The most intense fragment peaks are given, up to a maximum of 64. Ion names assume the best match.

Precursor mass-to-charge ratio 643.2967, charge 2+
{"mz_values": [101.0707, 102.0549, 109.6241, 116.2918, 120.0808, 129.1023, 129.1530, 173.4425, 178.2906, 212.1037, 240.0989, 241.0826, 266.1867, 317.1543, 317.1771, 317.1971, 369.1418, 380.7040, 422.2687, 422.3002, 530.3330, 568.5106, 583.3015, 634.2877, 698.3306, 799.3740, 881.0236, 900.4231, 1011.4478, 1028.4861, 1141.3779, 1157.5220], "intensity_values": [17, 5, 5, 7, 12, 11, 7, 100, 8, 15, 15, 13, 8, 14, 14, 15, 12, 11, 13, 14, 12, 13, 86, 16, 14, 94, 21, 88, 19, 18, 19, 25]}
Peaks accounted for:
799.3740 y6
900.4231 y7
583.3015 y4
1157.5220 y9
1011.4478 y8-NH3
1028.4861 y8
101.0707 a1
634.2877 prec-H2O^2
240.0989 b2-H2O
698.3306 y5
241.0826 b2-NH3
369.1418 b3-NH3
120.0808 imm(F)
102.0549 imm(E)
Rank 1: QEQTTDNRFF
Certainty: high
Competing matches: none
Molecular formula: C55H80N16O20 | Theoretical neutral mass: 1284.5735 Da | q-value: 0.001 | Organism: Homo sapiens | Neutral mass: 1284.579 Da | Stretches of unproven order: N7-F10

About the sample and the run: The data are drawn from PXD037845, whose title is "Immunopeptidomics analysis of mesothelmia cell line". Taxonomy: Homo sapiens. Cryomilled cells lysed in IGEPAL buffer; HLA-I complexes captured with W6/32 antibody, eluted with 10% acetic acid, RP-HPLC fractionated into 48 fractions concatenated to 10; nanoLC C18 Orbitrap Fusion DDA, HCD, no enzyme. These are peptides measured without any protease digest. The instrument in this experiment was Orbitrap Fusion.